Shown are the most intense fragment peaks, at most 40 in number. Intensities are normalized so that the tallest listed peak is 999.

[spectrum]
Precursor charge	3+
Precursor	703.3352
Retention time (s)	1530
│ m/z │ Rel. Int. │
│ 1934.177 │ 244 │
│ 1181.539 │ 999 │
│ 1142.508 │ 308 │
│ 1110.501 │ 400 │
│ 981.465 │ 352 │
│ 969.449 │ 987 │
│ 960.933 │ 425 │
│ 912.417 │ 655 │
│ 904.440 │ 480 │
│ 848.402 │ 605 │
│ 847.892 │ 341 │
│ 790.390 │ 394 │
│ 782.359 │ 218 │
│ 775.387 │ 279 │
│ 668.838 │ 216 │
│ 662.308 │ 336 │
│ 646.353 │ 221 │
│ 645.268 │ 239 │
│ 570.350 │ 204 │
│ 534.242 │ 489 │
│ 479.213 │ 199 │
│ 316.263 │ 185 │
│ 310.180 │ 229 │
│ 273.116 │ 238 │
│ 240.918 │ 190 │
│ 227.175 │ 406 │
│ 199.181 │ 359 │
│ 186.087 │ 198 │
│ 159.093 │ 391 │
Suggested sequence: GLNEDNERIYELQNNMR
Confidence in the match: very strong, 99%
Mods: none | Formula: C86H138N28O32S | Calculated monoisotopic mass: 2106.9753 Da | Backbone bonds with an ion: 9 of 16 | Precursor neutral mass: 2106.984 Da
Fragment matches:
534.242 → y4
645.268 → y5-NH3
662.308 → y5
668.838 → y10^2
775.387 → y6
790.390 → y12^2
847.892 → y13^2
848.402 → y13^2+i
904.440 → y7
912.417 → y14^2
960.933 → y15-NH3^2
969.449 → y15^2

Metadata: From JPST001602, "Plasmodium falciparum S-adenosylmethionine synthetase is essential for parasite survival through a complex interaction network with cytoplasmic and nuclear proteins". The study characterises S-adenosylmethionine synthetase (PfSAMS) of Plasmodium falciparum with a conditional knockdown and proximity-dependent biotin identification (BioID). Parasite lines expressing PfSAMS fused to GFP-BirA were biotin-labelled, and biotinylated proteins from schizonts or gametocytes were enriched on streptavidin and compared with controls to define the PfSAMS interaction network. Conditions of this sample: organism: Plasmodium falciparum; strain: NF54; extract: streptavidin pull-down of biotinylated proteins; method: nanoLC-MS/MS Orbitrap Exploris 480 DDA positive mode. The protein sample was treated with trypsin for digestion. Spectra were acquired by HCD fragmentation.